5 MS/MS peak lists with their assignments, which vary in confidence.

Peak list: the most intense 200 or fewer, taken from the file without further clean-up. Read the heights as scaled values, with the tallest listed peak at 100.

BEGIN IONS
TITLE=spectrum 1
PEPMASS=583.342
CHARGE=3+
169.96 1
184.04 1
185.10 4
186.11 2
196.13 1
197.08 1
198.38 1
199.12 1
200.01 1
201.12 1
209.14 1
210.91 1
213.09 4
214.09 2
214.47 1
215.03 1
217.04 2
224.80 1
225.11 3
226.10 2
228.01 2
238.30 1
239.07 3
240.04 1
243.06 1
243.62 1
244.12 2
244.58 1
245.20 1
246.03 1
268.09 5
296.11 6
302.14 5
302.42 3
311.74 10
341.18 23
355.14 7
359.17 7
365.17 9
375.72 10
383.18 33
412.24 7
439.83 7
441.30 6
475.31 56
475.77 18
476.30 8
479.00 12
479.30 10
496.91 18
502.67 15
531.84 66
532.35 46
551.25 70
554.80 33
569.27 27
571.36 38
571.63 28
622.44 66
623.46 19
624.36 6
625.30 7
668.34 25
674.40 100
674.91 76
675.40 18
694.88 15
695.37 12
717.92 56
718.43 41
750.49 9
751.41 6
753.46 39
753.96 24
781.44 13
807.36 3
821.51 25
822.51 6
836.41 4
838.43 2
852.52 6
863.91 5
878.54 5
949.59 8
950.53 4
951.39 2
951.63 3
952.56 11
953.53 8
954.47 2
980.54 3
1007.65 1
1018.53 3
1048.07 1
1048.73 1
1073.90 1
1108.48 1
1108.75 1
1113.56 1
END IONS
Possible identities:
- ELASWVLAQKPIAPPK	near certain
PTMs: none; Chemical formula: C83H134N20O21; Protein: Cytochrome C biogenesis protein CcsA (BAE27_13670, A0A1E7YJL6)
Fragment matches: b2-H2O = 225.11, y2 = 244.12, b3-H2O = 296.11, y3 = 341.18, y7++ = 375.72, b4-H2O = 383.18, y4 = 412.24, y8++ = 439.83, y9++ = 475.31, y13+++ = 479.00, y14+++ = 502.67, y10++ = 531.84, b10-H2O++ = 554.80, b5-H2O = 569.27, y6 = 622.44, y6 13C = 623.46, b6-H2O = 668.34, y12++ = 674.40, b13-H2O++ = 695.37, y13++ = 717.92, y7 = 750.49, y7 13C = 751.41, b7-H2O = 781.44, b8-H2O = 852.52, y8 = 878.54, y9 = 949.59, y9 13C = 950.53, b9-H2O = 980.54

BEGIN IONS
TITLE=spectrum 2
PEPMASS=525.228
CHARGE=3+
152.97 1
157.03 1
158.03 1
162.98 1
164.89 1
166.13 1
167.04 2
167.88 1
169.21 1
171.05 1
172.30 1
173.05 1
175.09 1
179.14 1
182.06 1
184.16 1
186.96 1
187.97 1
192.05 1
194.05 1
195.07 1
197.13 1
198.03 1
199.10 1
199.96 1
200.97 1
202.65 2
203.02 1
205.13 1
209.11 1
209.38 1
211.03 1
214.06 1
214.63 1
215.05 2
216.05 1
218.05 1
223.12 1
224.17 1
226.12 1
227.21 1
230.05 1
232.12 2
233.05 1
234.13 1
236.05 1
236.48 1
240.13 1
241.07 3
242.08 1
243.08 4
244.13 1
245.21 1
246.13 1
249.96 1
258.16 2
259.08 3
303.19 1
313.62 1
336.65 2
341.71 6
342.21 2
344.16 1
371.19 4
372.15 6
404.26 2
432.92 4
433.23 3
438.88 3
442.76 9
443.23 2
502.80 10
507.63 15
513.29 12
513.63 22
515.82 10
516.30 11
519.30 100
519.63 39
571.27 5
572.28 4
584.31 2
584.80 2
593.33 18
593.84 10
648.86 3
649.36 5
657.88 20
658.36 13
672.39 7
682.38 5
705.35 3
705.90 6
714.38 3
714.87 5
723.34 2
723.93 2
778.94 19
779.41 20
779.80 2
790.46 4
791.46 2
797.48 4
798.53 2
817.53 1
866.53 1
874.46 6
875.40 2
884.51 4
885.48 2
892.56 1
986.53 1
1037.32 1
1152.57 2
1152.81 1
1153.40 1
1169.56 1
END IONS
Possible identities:
- QMEEATSDYDKEK	near certain
PTMs: none; Chemical formula: C64H100N16O28S; Protein: Chaperonin GroEL (groEL, A0A1E7YW66)
Fragment matches: y3++ = 202.65, a2 = 232.12, b2-NH3 = 243.08, y2-NH3 = 259.08, b6-H2O++ = 336.65, y5++ = 341.71, b3-H2O = 371.19, b3-NH3 = 372.15, y3 = 404.26, y7++ = 442.76, y4 = 519.30, b5-H2O = 571.27, y10++ = 593.33, y11-H2O++ = 648.86, y11++ = 657.88, b6-H2O = 672.39, y5 = 682.38, b12-H2O++ = 705.35, y6-H2O = 779.41, y6 = 797.48, y6 13C = 798.53, b8-H2O = 874.46, b8-H2O 13C = 875.40, y7 = 884.51, y7 13C = 885.48

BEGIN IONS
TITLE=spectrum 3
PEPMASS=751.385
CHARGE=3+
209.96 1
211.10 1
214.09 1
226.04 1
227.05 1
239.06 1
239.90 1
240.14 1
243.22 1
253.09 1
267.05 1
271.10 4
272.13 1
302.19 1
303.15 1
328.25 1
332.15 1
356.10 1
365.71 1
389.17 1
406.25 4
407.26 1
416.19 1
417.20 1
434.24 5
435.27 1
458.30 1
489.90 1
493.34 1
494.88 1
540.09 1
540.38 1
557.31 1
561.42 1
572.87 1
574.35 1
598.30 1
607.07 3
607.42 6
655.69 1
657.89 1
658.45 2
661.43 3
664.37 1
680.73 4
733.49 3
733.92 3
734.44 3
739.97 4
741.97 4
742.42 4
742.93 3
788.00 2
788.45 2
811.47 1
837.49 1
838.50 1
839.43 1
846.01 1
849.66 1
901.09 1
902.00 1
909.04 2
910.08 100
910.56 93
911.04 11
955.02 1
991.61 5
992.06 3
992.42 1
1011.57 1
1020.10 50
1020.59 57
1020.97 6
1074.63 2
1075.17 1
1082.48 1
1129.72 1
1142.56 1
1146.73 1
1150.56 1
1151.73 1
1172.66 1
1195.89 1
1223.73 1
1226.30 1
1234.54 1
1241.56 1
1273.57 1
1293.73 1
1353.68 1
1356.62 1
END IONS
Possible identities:
- NVGYPFGSGQTRVGGVLTNGSGK	toss-up
Fragment matches: b3 = 271.10, a4 = 406.25, b4 = 434.24, b4 13C = 435.27, y19+++ = 607.07, y7-H2O = 658.45, y21+++ = 680.73, y17++ = 788.00, y19++ = 910.08, y20++ = 991.61, y21++ = 1020.10

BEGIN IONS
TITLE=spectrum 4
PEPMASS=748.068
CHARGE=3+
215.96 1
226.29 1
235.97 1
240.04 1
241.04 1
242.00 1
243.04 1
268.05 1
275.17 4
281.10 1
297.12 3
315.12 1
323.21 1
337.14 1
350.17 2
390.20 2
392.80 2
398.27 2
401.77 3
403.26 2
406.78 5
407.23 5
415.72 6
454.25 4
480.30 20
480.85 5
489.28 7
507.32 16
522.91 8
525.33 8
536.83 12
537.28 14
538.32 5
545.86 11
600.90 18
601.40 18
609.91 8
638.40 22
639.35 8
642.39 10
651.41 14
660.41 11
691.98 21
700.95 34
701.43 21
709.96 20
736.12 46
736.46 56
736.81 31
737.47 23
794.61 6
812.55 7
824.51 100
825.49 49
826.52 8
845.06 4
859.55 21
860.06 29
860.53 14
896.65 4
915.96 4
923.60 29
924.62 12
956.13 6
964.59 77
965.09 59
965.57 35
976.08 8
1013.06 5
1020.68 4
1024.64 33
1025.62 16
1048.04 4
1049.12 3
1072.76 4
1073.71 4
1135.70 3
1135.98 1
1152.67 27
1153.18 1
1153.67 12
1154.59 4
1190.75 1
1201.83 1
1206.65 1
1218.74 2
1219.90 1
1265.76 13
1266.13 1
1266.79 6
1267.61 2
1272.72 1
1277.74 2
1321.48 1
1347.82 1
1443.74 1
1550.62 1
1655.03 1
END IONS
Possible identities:
- EGKPIPAHFIQTVSVTFDGAK	near certain
PTMs: none; Chemical formula: C103H160N26O30
Fragment matches: y3 = 275.17, b8++ = 415.72, b9-H2O++ = 480.30, b9++ = 489.28, b5-H2O = 507.32, b5 = 525.33, b10-H2O++ = 536.83, y5 = 537.28, y5 13C = 538.32, b10++ = 545.86, b11-H2O++ = 600.90, b11++ = 609.91, y6 = 638.40, y6 13C = 639.35, b12++ = 660.41, b13-H2O++ = 700.95, b13++ = 709.96, y7 = 737.47, b8-H2O = 812.55, y8 = 824.51, y8 13C = 825.49, y16++ = 859.55, y17++ = 915.96, y9 = 923.60, y9 13C = 924.62, y18++ = 964.59, b19++ = 1013.06, y10 = 1024.64, y10 13C = 1025.62, b10-H2O = 1072.76, y11-NH3 = 1135.70, y11 = 1152.67, b11 = 1218.74, b11 13C = 1219.90, y12 = 1265.76

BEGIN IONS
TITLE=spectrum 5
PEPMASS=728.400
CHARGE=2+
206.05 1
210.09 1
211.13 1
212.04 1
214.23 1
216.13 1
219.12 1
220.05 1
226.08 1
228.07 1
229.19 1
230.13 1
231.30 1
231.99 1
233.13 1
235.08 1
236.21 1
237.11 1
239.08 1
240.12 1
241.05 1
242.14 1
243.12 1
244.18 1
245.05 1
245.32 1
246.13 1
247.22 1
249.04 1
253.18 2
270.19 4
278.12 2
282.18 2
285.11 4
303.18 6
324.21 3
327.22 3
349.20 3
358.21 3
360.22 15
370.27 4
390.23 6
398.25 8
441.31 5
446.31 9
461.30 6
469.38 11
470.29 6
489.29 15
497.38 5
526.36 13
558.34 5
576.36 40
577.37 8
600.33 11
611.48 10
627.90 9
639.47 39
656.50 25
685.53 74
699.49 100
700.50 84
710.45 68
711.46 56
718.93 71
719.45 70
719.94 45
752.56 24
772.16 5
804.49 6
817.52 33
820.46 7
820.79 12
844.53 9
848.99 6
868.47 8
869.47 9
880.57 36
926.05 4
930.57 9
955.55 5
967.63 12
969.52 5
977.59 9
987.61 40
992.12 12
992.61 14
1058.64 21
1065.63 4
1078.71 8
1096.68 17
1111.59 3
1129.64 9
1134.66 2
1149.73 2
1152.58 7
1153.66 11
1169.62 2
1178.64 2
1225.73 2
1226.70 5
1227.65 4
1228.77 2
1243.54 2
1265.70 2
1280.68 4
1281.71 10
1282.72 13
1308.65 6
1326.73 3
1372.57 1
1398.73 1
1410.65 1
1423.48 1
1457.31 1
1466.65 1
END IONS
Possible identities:
- AAALAAGILQSEGQR	near certain
PTMs: none; Chemical formula: C61H106N20O21; Protein: Penicillin-binding protein activator LpoB (BAE27_14900, A0A1E7YWK0)
Fragment matches: y2 = 303.18, b4 = 327.22, y3 = 360.22, a5 = 370.27, b5 = 398.25, a6 = 441.31, b6 = 469.38, y4 = 489.29, b7 = 526.36, y5-H2O = 558.34, y5 = 576.36, y5 13C = 577.37, a8 = 611.48, b8 = 639.47, precursor-H2O++ = 718.93, b9 = 752.56, y7 = 817.52, b10 = 880.57, y8 = 930.57, b11 = 967.63, y9-H2O = 969.52, y9 = 987.61, y10 = 1058.64, b12-H2O = 1078.71, b12 = 1096.68, y11-H2O = 1111.59, y11 = 1129.64, b13 = 1153.66, b14 = 1281.71

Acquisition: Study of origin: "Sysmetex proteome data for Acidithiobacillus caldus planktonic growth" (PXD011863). Taxon: Acidithiobacillus caldus. Part of a biomining project studying planktonic and mineral-attached (biofilm) cells of acidophilic bacteria during chalcopyrite bioleaching, alone or in combinations and inoculation orders. This dataset holds proteomes of planktonic Acidithiobacillus caldus cells. Proteins were subjected to digestion with trypsin. Data were collected on LTQ Orbitrap Elite. Fragments were measured at unit resolution, so match them within 0.5 m/z.